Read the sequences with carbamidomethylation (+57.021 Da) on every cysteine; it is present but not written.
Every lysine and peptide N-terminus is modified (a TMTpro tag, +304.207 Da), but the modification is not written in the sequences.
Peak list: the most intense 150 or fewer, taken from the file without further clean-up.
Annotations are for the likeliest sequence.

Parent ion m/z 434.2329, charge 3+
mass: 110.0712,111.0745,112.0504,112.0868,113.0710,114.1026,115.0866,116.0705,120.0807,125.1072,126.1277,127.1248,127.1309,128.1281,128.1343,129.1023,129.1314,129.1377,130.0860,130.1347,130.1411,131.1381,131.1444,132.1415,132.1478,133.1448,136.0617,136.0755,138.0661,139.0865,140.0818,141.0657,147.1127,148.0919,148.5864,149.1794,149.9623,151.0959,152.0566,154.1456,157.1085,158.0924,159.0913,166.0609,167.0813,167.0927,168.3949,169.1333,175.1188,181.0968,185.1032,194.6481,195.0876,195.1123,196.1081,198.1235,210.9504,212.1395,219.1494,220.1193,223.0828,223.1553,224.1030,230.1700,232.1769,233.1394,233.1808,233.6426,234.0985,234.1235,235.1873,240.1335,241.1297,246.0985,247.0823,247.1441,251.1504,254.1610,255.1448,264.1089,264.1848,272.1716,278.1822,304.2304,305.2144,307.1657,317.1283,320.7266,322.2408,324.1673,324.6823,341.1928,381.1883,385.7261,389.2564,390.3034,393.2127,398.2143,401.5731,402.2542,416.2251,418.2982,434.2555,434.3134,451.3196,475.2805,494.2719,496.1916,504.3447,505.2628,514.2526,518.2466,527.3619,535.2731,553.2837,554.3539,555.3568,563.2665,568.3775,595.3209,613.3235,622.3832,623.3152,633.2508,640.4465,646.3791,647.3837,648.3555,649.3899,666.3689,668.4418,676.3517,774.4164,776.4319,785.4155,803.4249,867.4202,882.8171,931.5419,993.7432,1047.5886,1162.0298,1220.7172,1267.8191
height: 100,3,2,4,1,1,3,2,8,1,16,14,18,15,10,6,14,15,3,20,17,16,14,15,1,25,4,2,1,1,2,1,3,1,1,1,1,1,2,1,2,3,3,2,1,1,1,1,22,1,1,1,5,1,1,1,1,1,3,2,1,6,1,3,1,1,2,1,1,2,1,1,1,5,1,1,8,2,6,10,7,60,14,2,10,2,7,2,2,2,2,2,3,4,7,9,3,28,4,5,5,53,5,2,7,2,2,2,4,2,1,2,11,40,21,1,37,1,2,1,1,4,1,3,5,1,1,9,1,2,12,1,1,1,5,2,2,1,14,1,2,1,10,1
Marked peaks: 175.1188 y1, 272.1716 y2, 496.1916 y4, 633.2508 y5, 317.1283 y5 2+, 418.2982 b1, 555.3568 b2, 278.1822 b2 2+, 668.4418 b3, 157.1085 y1-H2O, 158.0924 y1-NH3, 254.1610 y2-H2O, 255.1448 y2-NH3, 341.1928 y3-H3PO4, 398.2143 y4-H3PO4, 535.2731 y5-H3PO4, 648.3555 y6-H3PO4, 324.6823 y6-H3PO4 2+, 785.4155 y7-H3PO4, 393.2127 y7-H3PO4 2+, 931.5419 b6-H3PO4, 390.3034 a1, 527.3619 a2, 640.4465 a3, 401.5731 parent-H3PO4 3+, 167.0927 internal-HG-CO, 195.0876 internal-HG, 223.1553 internal-HL-CO, 251.1504 internal-HL, 110.0712 immonium H, 112.0868 immonium R-NH3, 305.2144 cleaved tag, 126.1277 reporter, 127.1248 reporter, 127.1309 reporter, 128.1281 reporter, 128.1343 reporter, 129.1314 reporter, 129.1377 reporter, 130.1347 reporter, 130.1411 reporter, 131.1381 reporter, 131.1444 reporter, 132.1415 reporter, 132.1478 reporter, 133.1448 reporter, 111.0745 immonium H iso1
Best match: LHLHGS[+79.9663]PR
P(correct): 99%
Intensity explained: 76%; Cleavages seen: 6 of 7; Neutral mass: 1299.677 Da; Stretches of unproven order: G5-S6

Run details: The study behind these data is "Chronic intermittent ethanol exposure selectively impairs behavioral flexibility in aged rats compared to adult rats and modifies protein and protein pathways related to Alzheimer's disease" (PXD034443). The sample was sourced from Rattus norvegicus. The sample was digested using trypsin. MS used: Q Exactive HF.